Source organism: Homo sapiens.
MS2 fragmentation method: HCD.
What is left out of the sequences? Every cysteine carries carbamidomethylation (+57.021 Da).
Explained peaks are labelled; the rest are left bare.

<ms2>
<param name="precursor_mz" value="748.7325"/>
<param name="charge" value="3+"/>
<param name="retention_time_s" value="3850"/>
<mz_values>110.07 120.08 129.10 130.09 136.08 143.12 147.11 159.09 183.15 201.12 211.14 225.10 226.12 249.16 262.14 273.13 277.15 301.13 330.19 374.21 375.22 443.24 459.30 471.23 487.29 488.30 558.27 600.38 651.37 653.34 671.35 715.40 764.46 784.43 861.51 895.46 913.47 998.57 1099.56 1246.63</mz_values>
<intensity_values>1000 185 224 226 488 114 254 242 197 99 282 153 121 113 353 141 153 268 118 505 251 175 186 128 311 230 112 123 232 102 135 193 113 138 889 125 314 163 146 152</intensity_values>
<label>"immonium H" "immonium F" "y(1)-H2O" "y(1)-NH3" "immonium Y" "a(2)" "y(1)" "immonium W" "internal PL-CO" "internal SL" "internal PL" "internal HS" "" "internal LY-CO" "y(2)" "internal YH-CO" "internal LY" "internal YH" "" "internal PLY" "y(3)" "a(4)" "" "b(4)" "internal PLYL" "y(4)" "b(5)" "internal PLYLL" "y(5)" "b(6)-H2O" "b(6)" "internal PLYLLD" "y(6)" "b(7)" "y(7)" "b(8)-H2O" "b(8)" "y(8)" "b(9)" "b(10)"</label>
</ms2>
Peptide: GLYHSLLEWFHPLYLLDK - very strong, 99%
PTMs: none
Calculated mass: 2243.1779 Da
Precursor error: -1.0 ppm
Bonds covered: 14 of 17
Taxon: Homo sapiens
Neutral mass: 2243.176 Da